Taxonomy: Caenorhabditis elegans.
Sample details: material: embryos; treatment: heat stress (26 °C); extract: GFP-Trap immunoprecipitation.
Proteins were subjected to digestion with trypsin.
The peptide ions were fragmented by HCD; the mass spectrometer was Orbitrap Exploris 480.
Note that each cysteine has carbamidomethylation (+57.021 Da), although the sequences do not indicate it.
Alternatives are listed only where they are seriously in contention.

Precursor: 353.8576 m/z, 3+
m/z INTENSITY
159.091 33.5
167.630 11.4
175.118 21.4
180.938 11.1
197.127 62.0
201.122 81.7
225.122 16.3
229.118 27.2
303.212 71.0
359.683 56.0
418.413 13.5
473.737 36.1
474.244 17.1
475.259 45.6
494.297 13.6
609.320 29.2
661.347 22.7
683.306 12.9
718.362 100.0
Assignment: IDLGWGDKR - 99%
Precursor mass error: +0.1 ppm
Share of listed intensity explained: 69%
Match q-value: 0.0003
Organism: Caenorhabditis elegans
Fragment assignments:
ion	m/z
W immonium	159.091
y1	175.118
a2	201.122
b2	229.118
y2	303.212
y6 2+	359.683
y8 2+	473.737
y4	475.259
y6	718.362